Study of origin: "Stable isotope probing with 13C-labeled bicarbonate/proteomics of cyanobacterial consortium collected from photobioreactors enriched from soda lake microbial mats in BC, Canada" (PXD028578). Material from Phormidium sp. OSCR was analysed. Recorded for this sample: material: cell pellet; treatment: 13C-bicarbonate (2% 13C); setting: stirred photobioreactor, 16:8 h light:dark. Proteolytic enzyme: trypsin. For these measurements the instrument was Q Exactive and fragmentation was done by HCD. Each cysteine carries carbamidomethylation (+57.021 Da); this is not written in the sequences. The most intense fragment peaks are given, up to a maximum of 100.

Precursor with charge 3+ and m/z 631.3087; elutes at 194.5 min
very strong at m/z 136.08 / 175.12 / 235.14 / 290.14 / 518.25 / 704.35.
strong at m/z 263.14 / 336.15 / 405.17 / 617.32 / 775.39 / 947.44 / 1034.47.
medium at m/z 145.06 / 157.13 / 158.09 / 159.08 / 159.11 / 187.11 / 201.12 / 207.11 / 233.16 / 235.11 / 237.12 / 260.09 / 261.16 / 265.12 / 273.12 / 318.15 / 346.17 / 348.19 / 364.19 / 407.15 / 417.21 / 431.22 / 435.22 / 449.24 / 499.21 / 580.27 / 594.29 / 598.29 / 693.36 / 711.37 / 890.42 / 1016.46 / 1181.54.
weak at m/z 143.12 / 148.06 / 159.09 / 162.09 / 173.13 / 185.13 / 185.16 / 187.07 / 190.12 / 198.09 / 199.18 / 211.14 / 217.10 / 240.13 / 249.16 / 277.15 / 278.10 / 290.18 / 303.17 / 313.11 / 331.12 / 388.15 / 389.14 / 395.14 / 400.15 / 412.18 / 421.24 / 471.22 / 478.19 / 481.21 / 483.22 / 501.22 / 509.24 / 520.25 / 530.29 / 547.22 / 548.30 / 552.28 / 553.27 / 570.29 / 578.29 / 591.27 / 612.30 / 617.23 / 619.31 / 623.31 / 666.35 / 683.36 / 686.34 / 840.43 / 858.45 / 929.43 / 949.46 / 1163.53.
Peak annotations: y2+ at 290.14; y4+ at 518.25; a2+ at 235.14; imm Y at 136.08; y6+ at 704.35; y1+ at 175.12; y5+ at 617.32; y3+ at 405.17; int(TYA) at 336.15; y7+ at 775.39; y9+ at 947.44; y10+ at 1034.47; b2+ at 263.14; int(TY) at 265.12; int(TY-CO) at 237.12; int(YA) at 235.11; int(FSGD) at 407.15; int(SGD) at 260.09; b5+ at 598.29; b6-H2O+ at 693.36; b3-H2O+ at 346.17; int(YA-CO) at 207.11; y11+ at 1181.54; int(SV-CO) at 159.11; b6+ at 711.37; b5-H2O+ at 580.27; b3+ at 364.19; y8+ at 890.42; int(YAI) at 348.19; int(VTYA) at 435.22; int(VT) at 201.12; int(SV) at 187.11; y10-H2O+ at 1016.46; int(SG) at 145.06; int(TYA-H2O) at 318.15; y2-NH3+ at 273.12; int(IF-CO) at 233.16; int(TYAI) at 449.24; int(AI-CO) at 157.13; y1-NH3+ at 158.09; int(AS) at 159.08; int(IF) at 261.16; a5+ at 570.29; y11-H2O+ at 1163.53; b4-H2O+ at 509.24; y9-H2O+ at 929.43; y3-NH3+ at 388.15; int(SGDA) at 331.12; int(AI) at 185.13; y4-NH3+ at 501.22; y6-H2O+ at 686.34; b7-H2O+ at 840.43; y11++ at 591.27; int(VT-CO) at 173.13; int(DA) at 187.07
Possible identities:
  YVTYAIFSGDASVLDDR | 0.99
Mods: none; Molecular formula: C85H126N20O29; Theoretical neutral mass: 1890.9000 Da; Explained intensity: 87%; Bonds covered: 14 of 16; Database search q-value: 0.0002; Observed mass: 1890.904 Da; Order taken from the database: Y1-V2, Y4-A5